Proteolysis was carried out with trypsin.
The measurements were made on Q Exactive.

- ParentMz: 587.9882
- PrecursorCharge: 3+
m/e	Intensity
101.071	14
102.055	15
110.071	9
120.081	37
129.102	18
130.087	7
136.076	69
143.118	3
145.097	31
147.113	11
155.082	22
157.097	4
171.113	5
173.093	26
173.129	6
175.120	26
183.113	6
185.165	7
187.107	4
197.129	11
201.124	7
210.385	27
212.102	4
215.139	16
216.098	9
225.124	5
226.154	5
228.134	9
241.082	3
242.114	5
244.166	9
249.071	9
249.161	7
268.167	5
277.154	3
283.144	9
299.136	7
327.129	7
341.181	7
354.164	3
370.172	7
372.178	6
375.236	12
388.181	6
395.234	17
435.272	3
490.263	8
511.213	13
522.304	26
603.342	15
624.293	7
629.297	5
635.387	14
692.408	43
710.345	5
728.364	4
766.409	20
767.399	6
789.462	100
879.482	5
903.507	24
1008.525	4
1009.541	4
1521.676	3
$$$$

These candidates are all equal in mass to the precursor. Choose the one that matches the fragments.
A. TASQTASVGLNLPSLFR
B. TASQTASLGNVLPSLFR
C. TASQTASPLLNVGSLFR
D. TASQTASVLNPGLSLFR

Selected: D, TASQTASVLNPGLSLFR. The b and y ions that match come to 5 for A, 5 for B, 5 for C and 10 for D.

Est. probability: 99%
Peaks accounted for: 101.071 is Imm-Q, 120.081 is Imm-F, 143.118 is int(GL-CO), 145.097 is a2, 155.082 is b2-H2O, 171.113 is int(GL), 173.093 is b2, 173.129 is int(LS-CO), 175.120 is y1, 183.113 is int(LS-H2O), 187.107 is int(SV), 201.124 is int(LS), 212.102 is int(NP), 216.098 is int(SQ), 228.134 is int(LN), 242.114 is b3-H2O, 268.167 is int(PGL), 370.172 is b4-H2O, 388.181 is b4, 395.234 is y7²⁺, 435.272 is y3, 522.304 is y4, 635.387 is y5, 692.408 is y6, 728.364 is b8-H2O, 789.462 is y7, 903.507 is y8